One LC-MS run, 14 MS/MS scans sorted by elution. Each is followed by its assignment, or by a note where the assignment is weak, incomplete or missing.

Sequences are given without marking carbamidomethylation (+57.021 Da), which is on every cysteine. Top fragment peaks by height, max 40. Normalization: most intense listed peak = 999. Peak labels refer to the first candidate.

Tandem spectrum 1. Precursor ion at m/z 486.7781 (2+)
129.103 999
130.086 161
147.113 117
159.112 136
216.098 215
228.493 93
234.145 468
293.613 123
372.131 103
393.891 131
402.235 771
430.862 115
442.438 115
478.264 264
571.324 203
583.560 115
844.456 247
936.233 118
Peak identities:
mz,ion
129.103,y1-H2O
402.235,y4
234.145,y2
478.264,parent-NH3²⁺
844.456,y8
216.098,NT internal
571.324,b5
130.086,y1-NH3
147.113,y1
Best hit: KNTNIPASK - 0.90
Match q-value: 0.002
Precursor neutral mass: 971.542 Da

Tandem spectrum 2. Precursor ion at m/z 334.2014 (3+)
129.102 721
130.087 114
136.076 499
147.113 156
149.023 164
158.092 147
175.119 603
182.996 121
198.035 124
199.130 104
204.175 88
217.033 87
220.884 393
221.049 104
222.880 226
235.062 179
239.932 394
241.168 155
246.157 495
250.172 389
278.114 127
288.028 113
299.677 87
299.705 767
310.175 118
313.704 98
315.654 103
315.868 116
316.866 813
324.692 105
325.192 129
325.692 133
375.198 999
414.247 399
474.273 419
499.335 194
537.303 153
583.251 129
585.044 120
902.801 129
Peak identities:
mz,ion
375.198,y3
175.119,y1
246.157,y2
474.273,y4
414.247,b3
158.092,y1-NH3
313.704,b5²⁺
Best hit: RKELVEAR - 0.90
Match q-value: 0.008
Precursor neutral mass: 999.582 Da

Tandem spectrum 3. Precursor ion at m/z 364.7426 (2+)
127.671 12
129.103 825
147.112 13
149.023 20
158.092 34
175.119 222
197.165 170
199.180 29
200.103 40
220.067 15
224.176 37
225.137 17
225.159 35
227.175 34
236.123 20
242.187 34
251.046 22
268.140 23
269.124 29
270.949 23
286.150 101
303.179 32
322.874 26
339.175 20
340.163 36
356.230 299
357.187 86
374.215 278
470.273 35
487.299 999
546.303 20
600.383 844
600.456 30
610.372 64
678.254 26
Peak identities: none
Best hit: unidentified
Precursor neutral mass: 727.471 Da

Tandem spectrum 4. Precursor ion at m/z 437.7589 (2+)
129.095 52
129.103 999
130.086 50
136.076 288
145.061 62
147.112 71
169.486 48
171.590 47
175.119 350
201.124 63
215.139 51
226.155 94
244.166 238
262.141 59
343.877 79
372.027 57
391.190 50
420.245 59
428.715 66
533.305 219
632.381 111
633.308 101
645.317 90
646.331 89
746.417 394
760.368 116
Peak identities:
mz,ion
746.417,y7
175.119,y1
533.305,y5
632.381,y6
Best hit: KNVSSLAR - 0.90
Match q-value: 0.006
Precursor neutral mass: 873.503 Da

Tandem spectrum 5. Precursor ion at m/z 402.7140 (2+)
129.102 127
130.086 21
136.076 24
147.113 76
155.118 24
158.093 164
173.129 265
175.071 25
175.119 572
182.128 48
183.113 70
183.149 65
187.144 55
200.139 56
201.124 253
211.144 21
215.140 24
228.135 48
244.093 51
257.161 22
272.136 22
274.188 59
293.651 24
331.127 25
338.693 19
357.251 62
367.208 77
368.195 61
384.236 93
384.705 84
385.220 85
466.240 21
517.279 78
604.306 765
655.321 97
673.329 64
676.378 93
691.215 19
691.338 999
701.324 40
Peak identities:
mz,ion
691.338,y6
604.306,y5
175.119,y1
173.129,a2
201.124,b2
158.093,y1-NH3
384.236,y3-H2O
385.220,y3-NH3
517.279,y4
183.113,b2-H2O
673.329,y6-H2O
274.188,y2
200.139,QV-CO internal
244.093,DQ internal
228.135,QV internal
175.071,SS internal
331.127,SDQ internal
293.651,y5-H2O²⁺
257.161,y2-NH3
Best hit: ISSDQVR - 0.90
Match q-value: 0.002
Precursor neutral mass: 803.413 Da

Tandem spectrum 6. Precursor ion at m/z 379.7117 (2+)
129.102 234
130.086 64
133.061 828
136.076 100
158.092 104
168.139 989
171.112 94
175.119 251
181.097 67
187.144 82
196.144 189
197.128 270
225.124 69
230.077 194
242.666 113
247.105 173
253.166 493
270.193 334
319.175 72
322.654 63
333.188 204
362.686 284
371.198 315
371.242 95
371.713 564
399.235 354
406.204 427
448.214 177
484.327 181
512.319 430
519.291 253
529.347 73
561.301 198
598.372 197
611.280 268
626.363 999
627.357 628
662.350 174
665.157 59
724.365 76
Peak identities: none
Best hit: no confident match
Precursor neutral mass: 757.409 Da

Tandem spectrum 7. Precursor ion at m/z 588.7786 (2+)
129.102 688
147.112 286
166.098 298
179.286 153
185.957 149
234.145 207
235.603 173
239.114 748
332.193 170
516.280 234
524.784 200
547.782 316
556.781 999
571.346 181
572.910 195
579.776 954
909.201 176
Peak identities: none
Best hit: not identified
Precursor neutral mass: 1175.543 Da

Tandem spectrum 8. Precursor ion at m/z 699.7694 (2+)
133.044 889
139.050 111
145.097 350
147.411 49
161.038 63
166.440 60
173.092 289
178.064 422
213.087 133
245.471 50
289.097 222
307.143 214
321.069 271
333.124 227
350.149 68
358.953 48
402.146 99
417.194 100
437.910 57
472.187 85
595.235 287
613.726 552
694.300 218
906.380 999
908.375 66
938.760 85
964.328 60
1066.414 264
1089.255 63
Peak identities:
mz,ion
906.380,y7
133.044,imm(C(cam))
613.726,y9²⁺
145.097,a2
173.092,b2
595.235,y4
321.069,CC internal
1066.414,y8
333.124,b3
289.097,CQ internal
694.300,y5
307.143,y2
213.087,PD internal
417.194,y3-H2O
472.187,CPDV internal
964.328,b8
Best hit: TACCPDVCQCK - 0.95
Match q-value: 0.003
Precursor neutral mass: 1397.524 Da

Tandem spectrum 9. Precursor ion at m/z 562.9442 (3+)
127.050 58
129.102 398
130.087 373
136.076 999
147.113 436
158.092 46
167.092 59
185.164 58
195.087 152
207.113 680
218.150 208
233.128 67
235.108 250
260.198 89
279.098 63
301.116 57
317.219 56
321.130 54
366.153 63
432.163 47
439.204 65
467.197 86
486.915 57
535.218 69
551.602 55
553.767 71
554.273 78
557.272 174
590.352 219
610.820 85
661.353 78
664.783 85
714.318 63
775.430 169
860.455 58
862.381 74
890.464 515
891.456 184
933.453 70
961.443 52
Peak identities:
mz,ion
136.076,imm(Y)
147.113,y1
129.102,y1-H2O
130.087,y1-NH3
557.272,parent-NH3³⁺
260.198,y2
467.197,b5
610.820,y10²⁺
664.783,b12²⁺
661.353,y11²⁺
439.204,a5
714.318,b13²⁺
366.153,b4
486.915,y12³⁺
Best hit: GNGHTPYSDRDQVLK - 0.80; or other - 0.20
Precursor neutral mass: 1685.811 Da

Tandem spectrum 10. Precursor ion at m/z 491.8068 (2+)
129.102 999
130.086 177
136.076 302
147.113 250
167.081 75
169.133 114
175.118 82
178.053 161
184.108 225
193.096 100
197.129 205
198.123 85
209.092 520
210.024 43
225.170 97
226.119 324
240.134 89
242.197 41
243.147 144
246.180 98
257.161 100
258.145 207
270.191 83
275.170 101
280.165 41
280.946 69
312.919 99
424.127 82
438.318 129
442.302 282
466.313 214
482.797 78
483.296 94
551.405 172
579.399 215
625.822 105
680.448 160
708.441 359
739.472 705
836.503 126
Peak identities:
mz,ion
129.102,y1-H2O
708.441,b6
147.113,y1
579.399,b5
466.313,b4
258.145,y2-NH3
130.086,y1-NH3
551.405,a5
680.448,a6
438.318,a4
836.503,b7
275.170,y2
257.161,y2-H2O
483.296,parent-NH3²⁺
270.191,b2
482.797,parent-H2O²⁺
242.197,a2
Best hit: RLPVIEQK - 0.90
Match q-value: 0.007
Precursor neutral mass: 981.599 Da

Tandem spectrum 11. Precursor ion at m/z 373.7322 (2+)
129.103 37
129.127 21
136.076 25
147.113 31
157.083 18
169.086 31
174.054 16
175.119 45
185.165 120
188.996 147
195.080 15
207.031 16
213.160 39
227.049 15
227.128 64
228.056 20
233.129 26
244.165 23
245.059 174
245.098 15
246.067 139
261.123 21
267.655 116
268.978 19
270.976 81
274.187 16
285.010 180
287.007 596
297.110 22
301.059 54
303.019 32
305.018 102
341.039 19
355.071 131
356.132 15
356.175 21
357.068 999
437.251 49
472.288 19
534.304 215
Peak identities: none
Best hit: no reliable match
Precursor neutral mass: 745.450 Da

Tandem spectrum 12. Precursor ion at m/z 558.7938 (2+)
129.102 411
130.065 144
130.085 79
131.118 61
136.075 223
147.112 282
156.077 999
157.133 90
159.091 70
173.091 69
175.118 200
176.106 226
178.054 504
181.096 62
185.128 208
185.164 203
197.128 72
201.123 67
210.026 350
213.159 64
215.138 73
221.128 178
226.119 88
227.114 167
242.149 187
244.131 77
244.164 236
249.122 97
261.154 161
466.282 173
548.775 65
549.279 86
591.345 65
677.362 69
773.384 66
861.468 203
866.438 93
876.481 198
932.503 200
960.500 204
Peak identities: none
Best hit: unknown
Precursor neutral mass: 1115.573 Da

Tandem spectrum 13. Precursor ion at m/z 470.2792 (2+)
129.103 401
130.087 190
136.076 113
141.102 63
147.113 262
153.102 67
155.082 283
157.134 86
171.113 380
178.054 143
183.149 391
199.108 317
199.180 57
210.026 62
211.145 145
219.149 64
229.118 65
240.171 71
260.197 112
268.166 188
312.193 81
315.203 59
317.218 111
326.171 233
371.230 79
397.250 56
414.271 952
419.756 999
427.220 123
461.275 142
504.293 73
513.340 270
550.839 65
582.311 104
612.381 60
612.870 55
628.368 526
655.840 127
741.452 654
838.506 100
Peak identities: none
Best hit: no reliable match
Precursor neutral mass: 938.544 Da

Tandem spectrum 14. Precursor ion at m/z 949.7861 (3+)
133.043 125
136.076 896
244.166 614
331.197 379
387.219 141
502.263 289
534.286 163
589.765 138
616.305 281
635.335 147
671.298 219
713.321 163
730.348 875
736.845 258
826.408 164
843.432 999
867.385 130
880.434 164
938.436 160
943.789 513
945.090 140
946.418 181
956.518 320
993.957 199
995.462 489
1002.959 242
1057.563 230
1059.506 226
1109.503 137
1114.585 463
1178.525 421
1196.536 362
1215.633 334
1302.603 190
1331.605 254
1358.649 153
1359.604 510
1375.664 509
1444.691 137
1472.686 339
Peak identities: none
Best hit: no reliable match
Precursor neutral mass: 2846.336 Da

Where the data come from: The sample was obtained from Dictyostelium discoideum. Conditions of this sample: strain: AX3; genotype: wild type; treatment: immunoprecipitation with anti-O-Ser-fucose antibody; extract: anti-FOS immunoprecipitate. Digestion protease: trypsin. These are HCD spectra acquired on Q Exactive Plus.